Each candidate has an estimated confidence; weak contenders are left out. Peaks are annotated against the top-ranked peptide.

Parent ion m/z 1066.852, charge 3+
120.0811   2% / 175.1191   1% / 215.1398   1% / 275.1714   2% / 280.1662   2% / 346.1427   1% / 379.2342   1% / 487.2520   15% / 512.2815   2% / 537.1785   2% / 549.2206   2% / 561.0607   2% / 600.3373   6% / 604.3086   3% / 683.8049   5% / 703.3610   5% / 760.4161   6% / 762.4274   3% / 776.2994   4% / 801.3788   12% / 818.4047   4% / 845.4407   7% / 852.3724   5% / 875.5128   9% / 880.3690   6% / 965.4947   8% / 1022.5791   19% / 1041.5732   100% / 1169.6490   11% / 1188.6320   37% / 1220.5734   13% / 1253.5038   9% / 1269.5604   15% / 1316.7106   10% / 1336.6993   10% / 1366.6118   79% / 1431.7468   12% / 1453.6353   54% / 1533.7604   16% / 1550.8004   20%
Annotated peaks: y3 +GAK (275.1714); y5 +PD (487.2520); y6 +L (600.3373); y7 +W(diox) (818.4047); y11 (1269.5604); y12 +P (1366.6118); y12²⁺ (683.8049); y13 +S (1453.6353); b5 (512.2815); b7 +LH (762.4274); b8 +L (875.5128); b9 +F (1022.5791); b10 +F (1169.6490); b11 +F (1316.7106); b12 +D (1431.7468); b17²⁺ (965.4947); y7-NH3 (801.3788); imm(F) (120.0811)
Peptide candidates: {"VLGQNLHLFFFDTNVSPGSC(cam)FW(diox)LPDGAK": "90%"}
Formula: C148H212N36O42S
Theoretical neutral mass: 3197.5281 Da
Share of listed intensity explained: 51%
Neutral mass: 3197.534 Da
Residues the ladder does not order: V1-N5, L6-H7, T13-V15, G18-F21, P24-D25, G26-K28

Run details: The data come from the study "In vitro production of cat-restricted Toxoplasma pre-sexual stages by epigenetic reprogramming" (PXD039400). The study covers Homo sapiens and Toxoplasma gondii RH. Recorded for this sample: strain: RH AP2XII-1 mAID / AP2XI-2 mAID; material: infected human foreskin fibroblast cells; genotype: AP2XII-1 and AP2XI-2 conditional double knockdown (auxin-inducible degron); treatment: indole-3-acetic acid (AP2 depletion); time: 48 h; medium: DMEM with 10% fetal bovine serum. Peptides were generated by digestion with trypsin. Data were collected on Q Exactive HF.